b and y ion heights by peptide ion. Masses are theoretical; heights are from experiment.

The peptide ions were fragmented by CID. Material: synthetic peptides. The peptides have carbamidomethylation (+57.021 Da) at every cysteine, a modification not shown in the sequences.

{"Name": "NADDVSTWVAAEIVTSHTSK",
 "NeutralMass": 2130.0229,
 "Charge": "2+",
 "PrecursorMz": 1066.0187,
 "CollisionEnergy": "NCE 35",
 "data": [[335.19, 2, "y3"], [416.14, 5, "b4"], [472.25, 6, "y4"], [515.21, 7, "b5"], [559.28, 9, "y5"], [602.24, 3, "b6"], [660.33, 24, "y6"], [703.29, 3, "b7"], [759.40, 26, "y7"], [765.40, 2, "y14²⁺"], [808.92, 10, "y15²⁺"], [858.45, 17, "y16²⁺"], [872.48, 34, "y8"], [889.37, 10, "b8"], [898.93, 1, "b17²⁺"], [915.97, 17, "y17²⁺"], [973.48, 13, "y18²⁺"], [988.44, 12, "b9"], [992.97, 1, "b19²⁺"], [1001.53, 29, "y9"], [1009.00, 4, "y19²⁺"], [1072.56, 23, "y10"], [1130.51, 5, "b11"], [1143.60, 100, "y11"], [1242.67, 67, "y12"], [1259.55, 8, "b12"], [1372.64, 7, "b13"], [1428.75, 38, "y13"], [1471.71, 6, "b14"], [1529.80, 20, "y14"], [1572.75, 2, "b15"], [1616.83, 36, "y15"], [1715.90, 3, "y16"], [1796.84, 2, "b17"], [1897.89, 2, "b18"]]}

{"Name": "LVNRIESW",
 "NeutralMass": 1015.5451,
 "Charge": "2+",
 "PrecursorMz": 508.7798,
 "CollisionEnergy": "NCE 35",
 "data": [[205.10, 84, "y1"], [213.16, 19, "b2"], [242.16, 2, "b4²⁺"], [292.13, 77, "y2"], [327.20, 3, "b3"], [402.70, 7, "y6²⁺"], [406.73, 9, "b7²⁺"], [421.17, 10, "y3"], [452.24, 2, "y7²⁺"], [483.30, 9, "b4"], [534.26, 4, "y4"], [596.39, 27, "b5"], [690.36, 5, "y5"], [725.43, 100, "b6"], [804.40, 66, "y6"], [812.46, 88, "b7"], [903.47, 3, "y7"]]}

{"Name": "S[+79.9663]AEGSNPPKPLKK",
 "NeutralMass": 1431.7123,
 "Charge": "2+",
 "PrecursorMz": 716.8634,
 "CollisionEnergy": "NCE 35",
 "data": [[239.04, 2, "b2"], [275.21, 6, "y2"], [355.75, 2, "y6²⁺"], [368.09, 4, "b3"], [388.29, 10, "y3"], [404.28, 2, "y7²⁺"], [425.11, 2, "b4"], [461.30, 7, "y8²⁺"], [485.34, 45, "y4"], [504.81, 3, "y9²⁺"], [512.14, 2, "b5"], [533.32, 52, "y10²⁺"], [597.85, 42, "y11²⁺"], [613.44, 8, "y5"], [626.18, 10, "b6"], [633.36, 52, "y12²⁺"], [643.81, 10, "b12²⁺"], [710.49, 6, "y6"], [723.23, 2, "b7"], [807.55, 100, "y7"], [921.59, 21, "y8"], [948.38, 8, "b9"], [1045.44, 1, "b10"], [1065.64, 11, "y10"], [1158.52, 6, "b11"], [1286.61, 12, "b12"]]}

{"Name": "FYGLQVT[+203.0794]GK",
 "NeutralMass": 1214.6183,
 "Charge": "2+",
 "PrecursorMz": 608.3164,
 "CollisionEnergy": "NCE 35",
 "data": [[204.13, 13, "y2"], [905.49, 1, "y7"], [1012.50, 100, "b7"]]}

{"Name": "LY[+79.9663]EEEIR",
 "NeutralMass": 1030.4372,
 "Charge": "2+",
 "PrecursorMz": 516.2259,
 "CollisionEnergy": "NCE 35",
 "data": [[175.12, 12, "y1"], [288.20, 64, "y2"], [357.12, 65, "b2"], [417.25, 17, "y3"], [459.68, 4, "y6²⁺"], [486.16, 38, "b3"], [546.29, 21, "y4"], [615.21, 13, "b4"], [675.33, 100, "y5"], [744.25, 28, "b5"], [857.33, 9, "b6"], [918.36, 35, "y6"]]}

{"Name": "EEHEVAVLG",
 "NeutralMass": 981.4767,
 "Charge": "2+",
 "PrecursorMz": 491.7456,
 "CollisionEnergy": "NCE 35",
 "data": [[189.12, 15, "y2"], [288.19, 1, "y3"], [397.69, 3, "b7²⁺"], [454.23, 100, "b8²⁺"], [624.26, 2, "b5"], [695.30, 4, "b6"], [794.37, 48, "b7"]]}

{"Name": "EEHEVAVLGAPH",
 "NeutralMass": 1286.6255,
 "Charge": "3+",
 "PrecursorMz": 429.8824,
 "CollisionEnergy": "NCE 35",
 "data": [[156.08, 1, "y1"], [247.64, 33, "y5²⁺"], [253.13, 4, "y2"], [297.17, 9, "y6²⁺"], [324.17, 5, "y3"], [332.69, 4, "y7²⁺"], [348.15, 4, "b6²⁺"], [381.19, 100, "y4"], [382.23, 21, "y8²⁺"], [396.15, 5, "b3"], [397.69, 32, "b7²⁺"], [454.23, 71, "b8²⁺"], [482.74, 8, "b9²⁺"], [494.27, 31, "y5"], [515.28, 7, "y10²⁺"], [518.26, 6, "b10²⁺"], [525.19, 2, "b4"], [566.79, 2, "b11²⁺"], [579.80, 1, "y11²⁺"], [593.34, 4, "y6"], [624.26, 3, "b5"], [695.30, 8, "b6"], [794.37, 22, "b7"]]}

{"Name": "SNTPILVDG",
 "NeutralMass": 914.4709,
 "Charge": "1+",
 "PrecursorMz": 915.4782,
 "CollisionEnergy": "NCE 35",
 "data": [[513.27, 8, "b5"], [613.36, 57, "y6"], [626.35, 18, "b6"], [714.40, 20, "y7"], [725.42, 100, "b7"], [840.45, 51, "b8"]]}

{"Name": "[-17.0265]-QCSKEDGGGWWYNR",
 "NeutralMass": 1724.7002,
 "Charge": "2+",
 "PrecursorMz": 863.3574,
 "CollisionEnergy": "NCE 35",
 "data": [[272.07, 3, "b2"], [289.16, 6, "y2"], [359.10, 2, "b3"], [423.16, 2, "b8²⁺"], [451.67, 1, "b9²⁺"], [452.23, 23, "y3"], [469.72, 4, "y7²⁺"], [487.20, 6, "b4"], [544.71, 2, "b10²⁺"], [616.24, 23, "b5"], [620.26, 5, "y10²⁺"], [637.75, 4, "b11²⁺"], [638.30, 43, "y4"], [684.31, 10, "y11²⁺"], [719.28, 2, "b12²⁺"], [727.83, 34, "y12²⁺"], [731.27, 62, "b6"], [776.30, 3, "b13²⁺"], [788.29, 7, "b7"], [807.84, 8, "y13²⁺"], [824.38, 18, "y5"], [845.31, 91, "b8"], [881.41, 18, "y6"], [902.33, 2, "b9"], [938.43, 20, "y7"], [995.45, 100, "y8"], [1088.41, 6, "b10"], [1110.48, 67, "y9"], [1239.52, 44, "y10"], [1274.49, 5, "b11"], [1367.61, 2, "y11"], [1437.55, 3, "b12"], [1454.64, 1, "y12"], [1551.60, 4, "b13"]]}

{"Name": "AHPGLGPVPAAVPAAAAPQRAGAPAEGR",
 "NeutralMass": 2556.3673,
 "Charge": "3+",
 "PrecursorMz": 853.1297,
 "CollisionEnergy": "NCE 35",
 "data": [[476.26, 5, "b5"], [533.28, 5, "b6"], [729.40, 5, "b8"], [745.89, 10, "y16²⁺"], [830.95, 10, "y18²⁺"], [914.99, 81, "y20²⁺"], [1013.05, 62, "y22²⁺"], [1041.56, 71, "y23²⁺"], [1098.11, 5, "y24²⁺"], [1099.10, 10, "b25²⁺"], [1126.62, 14, "y25²⁺"], [1163.62, 10, "b26²⁺"], [1175.14, 100, "y26²⁺"]]}

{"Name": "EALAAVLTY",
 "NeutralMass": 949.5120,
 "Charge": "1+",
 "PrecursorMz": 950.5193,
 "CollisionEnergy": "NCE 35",
 "data": [[314.17, 3, "b3"], [385.21, 3, "b4"], [396.21, 1, "y3"], [456.25, 14, "b5"], [495.28, 2, "y4"], [555.31, 66, "b6"], [566.32, 3, "y5"], [637.36, 3, "y6"], [668.40, 79, "b7"], [750.44, 4, "y7"], [769.45, 100, "b8"]]}

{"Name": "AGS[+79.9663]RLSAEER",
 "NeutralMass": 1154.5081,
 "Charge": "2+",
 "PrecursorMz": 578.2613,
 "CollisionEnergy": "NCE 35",
 "data": [[175.12, 10, "y1"], [304.16, 100, "y2"], [430.73, 29, "y7²⁺"], [433.20, 6, "y3"], [452.17, 4, "b4"], [491.21, 1, "b9²⁺"], [504.24, 7, "y4"], [514.23, 33, "y8²⁺"], [542.74, 1, "y9²⁺"], [565.25, 5, "b5"], [591.27, 12, "y5"], [652.28, 3, "b6"], [704.36, 11, "y6"], [723.32, 2, "b7"], [852.36, 23, "b8"], [981.40, 5, "b9"]]}

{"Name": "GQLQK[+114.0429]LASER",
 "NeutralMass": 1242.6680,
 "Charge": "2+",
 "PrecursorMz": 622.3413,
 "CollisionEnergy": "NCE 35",
 "data": [[175.12, 1, "y1"], [186.09, 9, "b2"], [299.17, 12, "b3"], [304.16, 11, "y2"], [391.19, 81, "y3"], [391.73, 9, "b6²⁺"], [409.23, 3, "y6²⁺"], [427.23, 10, "b4"], [462.23, 66, "y4"], [473.26, 10, "y7²⁺"], [529.80, 100, "y8²⁺"], [575.31, 60, "y5"], [593.83, 20, "y9²⁺"], [669.37, 22, "b5"], [782.45, 31, "b6"], [817.45, 52, "y6"], [853.49, 54, "b7"], [940.52, 8, "b8"], [945.51, 37, "y7"], [1058.60, 18, "y8"], [1069.56, 11, "b9"]]}